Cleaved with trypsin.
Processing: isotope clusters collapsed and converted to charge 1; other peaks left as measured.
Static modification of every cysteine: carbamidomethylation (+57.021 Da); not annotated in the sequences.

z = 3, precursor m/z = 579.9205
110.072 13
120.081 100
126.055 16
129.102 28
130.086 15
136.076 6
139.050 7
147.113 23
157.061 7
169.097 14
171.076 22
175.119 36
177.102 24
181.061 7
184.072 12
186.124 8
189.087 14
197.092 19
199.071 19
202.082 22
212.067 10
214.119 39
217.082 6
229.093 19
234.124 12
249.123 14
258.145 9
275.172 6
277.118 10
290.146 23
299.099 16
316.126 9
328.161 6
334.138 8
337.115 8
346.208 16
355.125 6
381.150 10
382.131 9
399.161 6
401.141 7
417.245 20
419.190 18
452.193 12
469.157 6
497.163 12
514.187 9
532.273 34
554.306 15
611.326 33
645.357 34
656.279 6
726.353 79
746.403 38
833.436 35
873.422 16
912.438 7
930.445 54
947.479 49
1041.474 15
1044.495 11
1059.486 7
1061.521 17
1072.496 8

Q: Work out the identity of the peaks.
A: 120.081 Imm-F, 726.353 y7+, 930.445 y9+, 611.326 y6+, 129.102 y1-H2O+, 147.113 y1+, 417.245 y4+, 199.071 b2-H2O+, 346.208 y3+, 873.422 y8+, 1041.474 y10-H2O+, 554.306 y5+, 130.086 y1-NH3+, 189.087 a2+, 110.072 Imm-H, 381.150 int N[Deamidated]GHA, 258.145 y2-NH3+, 514.187 b5-H2O+, 316.126 int SNN, 334.138 int FEG, 1059.486 y10+, 217.082 b2+, 275.172 y2+

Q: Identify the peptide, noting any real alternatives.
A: {"ESSNNFEGFN[Deamidated]GHAAQK": "99%"}

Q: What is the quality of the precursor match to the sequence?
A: Theoretical m/z = 579.9203, thus error = +0.4 ppm.